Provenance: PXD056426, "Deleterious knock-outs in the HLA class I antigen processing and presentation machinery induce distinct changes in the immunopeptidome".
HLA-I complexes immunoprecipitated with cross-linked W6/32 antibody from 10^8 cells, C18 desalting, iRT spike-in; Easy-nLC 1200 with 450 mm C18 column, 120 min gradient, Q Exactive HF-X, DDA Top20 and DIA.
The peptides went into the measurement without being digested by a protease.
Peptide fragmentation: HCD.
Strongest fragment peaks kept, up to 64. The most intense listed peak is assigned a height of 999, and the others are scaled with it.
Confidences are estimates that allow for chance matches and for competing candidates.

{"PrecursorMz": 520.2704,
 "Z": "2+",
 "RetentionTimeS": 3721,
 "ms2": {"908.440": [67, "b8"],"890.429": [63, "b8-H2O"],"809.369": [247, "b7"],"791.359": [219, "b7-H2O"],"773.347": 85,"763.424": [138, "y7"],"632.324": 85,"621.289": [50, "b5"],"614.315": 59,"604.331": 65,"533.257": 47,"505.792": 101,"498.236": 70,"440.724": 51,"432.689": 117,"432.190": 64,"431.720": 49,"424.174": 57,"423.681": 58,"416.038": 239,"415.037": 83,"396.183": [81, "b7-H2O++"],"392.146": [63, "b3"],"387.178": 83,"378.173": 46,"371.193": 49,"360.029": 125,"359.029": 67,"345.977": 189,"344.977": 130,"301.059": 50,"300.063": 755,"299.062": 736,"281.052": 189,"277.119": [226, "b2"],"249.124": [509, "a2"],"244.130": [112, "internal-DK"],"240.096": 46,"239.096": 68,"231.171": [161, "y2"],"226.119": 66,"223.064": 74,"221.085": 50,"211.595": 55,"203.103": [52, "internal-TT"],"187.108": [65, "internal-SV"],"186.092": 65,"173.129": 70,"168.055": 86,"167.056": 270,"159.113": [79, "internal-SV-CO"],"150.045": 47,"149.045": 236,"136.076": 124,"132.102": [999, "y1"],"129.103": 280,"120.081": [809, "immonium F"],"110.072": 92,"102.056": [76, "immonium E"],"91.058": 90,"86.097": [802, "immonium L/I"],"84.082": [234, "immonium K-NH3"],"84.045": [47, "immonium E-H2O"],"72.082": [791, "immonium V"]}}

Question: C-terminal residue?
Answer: Residue: leucine or isoleucine (L/I).

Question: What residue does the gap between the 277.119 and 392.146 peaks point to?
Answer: That is a gap of 115.027, so it matches aspartate (D) (residue mass 115.027).

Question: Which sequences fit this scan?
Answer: FEDKTTSVL
Probability correct: 99%
Not ruled out: none found